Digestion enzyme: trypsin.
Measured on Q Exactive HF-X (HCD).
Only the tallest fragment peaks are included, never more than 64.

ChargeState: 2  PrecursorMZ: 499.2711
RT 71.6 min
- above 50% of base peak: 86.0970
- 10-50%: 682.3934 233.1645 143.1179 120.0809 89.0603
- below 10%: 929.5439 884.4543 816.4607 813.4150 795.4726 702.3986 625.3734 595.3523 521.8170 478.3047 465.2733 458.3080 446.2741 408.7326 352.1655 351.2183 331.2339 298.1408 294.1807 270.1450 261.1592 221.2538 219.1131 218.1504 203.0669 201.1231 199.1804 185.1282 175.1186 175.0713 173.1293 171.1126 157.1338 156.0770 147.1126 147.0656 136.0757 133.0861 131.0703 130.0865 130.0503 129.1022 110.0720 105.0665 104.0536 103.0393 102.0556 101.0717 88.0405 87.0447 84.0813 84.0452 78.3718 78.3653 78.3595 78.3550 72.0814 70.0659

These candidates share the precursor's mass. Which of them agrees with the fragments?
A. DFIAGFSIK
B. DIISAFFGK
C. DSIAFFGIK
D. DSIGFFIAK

D, which is DSIGFFIAK.

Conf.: confident
Fragment ions: 147.1126 y1, 218.1504 y2, 331.2339 y3, 478.3047 y4, 625.3734 y5, 682.3934 y6, 795.4726 y7, 203.0669 b2, 129.1022 y1-H2O, 130.0865 y1-NH3, 201.1231 y2-NH3, 298.1408 b3-H2O, 88.0405 a1, 175.0713 a2, 143.1179 internal IG-CO, 157.1338 internal IA-CO, 171.1126 internal IG, 185.1282 internal IA, 233.1645 internal FI-CO, 261.1592 internal FI, 352.1655 internal GFF, 84.0813 K-NH3 immonium, 86.0970 L/I immonium, 120.0809 F immonium